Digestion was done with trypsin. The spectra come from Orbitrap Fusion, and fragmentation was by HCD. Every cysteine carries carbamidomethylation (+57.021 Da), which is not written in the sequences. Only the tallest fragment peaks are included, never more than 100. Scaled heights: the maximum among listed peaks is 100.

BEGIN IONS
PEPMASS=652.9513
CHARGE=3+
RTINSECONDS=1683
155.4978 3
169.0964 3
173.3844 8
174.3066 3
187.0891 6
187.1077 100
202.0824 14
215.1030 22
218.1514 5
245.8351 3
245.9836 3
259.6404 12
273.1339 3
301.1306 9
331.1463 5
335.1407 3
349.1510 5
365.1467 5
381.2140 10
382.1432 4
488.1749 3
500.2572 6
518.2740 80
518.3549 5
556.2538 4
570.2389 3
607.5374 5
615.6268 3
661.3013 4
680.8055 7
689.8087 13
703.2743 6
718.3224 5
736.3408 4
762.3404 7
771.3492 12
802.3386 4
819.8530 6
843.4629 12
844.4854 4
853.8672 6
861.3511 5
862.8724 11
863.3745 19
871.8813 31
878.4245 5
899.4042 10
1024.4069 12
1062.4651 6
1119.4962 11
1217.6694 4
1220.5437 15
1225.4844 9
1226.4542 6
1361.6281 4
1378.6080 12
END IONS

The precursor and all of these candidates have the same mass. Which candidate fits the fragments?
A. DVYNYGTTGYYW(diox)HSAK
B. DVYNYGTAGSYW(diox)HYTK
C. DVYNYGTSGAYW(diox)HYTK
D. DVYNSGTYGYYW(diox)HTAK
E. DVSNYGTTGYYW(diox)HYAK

Answer E: DVSNYGTTGYYW(diox)HYAK.

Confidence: strong, 90%
Annotated peaks:
218.1514  y2 +AK
381.2140  y3 +Y
518.2740  y4 +H
259.6404  y4²⁺
736.3408  y5 +W(diox)
899.4042  y6 +Y
1062.4651  y7 +Y
1119.4962  y8 +G
1220.5437  y9 +T
661.3013  y10²⁺ +T
1378.6080  y11 +G
689.8087  y11²⁺
771.3492  y12²⁺ +Y
871.8813  y14²⁺ +SN
215.1030  b2 +DV
680.8055  y11-H2O²⁺
762.3404  y12-H2O²⁺
819.8530  y13-NH3²⁺
862.8724  y14-H2O²⁺
863.3745  y14-NH3²⁺
861.3511  b14-H2O²⁺
187.1077  a2
202.0824  internal SN
273.1339  internal HY-CO
301.1306  internal HY
365.1467  internal SNY
382.1432  internal YW(diox)